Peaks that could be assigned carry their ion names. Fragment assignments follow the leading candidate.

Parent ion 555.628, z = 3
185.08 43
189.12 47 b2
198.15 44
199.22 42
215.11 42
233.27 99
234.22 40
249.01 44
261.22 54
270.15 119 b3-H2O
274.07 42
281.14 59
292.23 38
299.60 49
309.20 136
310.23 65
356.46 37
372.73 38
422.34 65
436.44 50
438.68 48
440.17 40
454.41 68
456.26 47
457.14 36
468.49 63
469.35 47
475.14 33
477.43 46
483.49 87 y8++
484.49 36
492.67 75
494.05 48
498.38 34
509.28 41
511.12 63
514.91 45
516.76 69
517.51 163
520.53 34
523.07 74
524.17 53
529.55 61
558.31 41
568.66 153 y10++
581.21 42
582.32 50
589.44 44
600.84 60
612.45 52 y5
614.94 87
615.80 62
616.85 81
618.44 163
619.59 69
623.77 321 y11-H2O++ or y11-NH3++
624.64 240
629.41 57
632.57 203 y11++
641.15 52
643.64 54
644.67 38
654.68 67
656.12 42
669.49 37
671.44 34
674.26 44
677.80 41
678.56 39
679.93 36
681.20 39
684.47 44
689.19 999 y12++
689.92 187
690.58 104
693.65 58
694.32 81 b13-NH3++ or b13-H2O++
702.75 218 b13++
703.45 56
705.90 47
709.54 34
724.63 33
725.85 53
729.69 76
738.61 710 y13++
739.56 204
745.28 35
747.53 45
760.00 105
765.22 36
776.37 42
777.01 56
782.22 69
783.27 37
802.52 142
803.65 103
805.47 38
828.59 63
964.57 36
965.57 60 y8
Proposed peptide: TSVIQGIHTDHNTLK isolated at M+1
Estimated confidence: likely
Also possible: none

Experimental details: The biological material was derived from Sus scrofa domesticus. The study characterises the proteomes of boar epididymal spermatozoa, ejaculated spermatozoa and seminal plasma to identify seminal plasma proteins bound to ejaculated sperm. Pooled samples from several boars were separated by SDS-PAGE into 20 gel bands each, and each band was analysed by nanoLC-MS/MS, in technical triplicate for the sperm samples. SDS protein extraction, SDS-PAGE (4-20%) cut into 20 bands, in-gel digestion, C18 zip-tip cleanup; nanoLC (PepMap C18 50 cm, 90 min gradient) on LTQ Orbitrap Velos, positive DDA top-20 CID. Experimental condition: strain: Pietrain; material: epididymal spermatozoa; health: mature fertile; fraction: gel band 18; extract: SDS extraction, SDS-PAGE in-gel tryptic digest. The enzyme used for digestion was trypsin. Acquisition: CID on LTQ Orbitrap Velos. The fragment scans are low resolution (about ±0.5 m/z).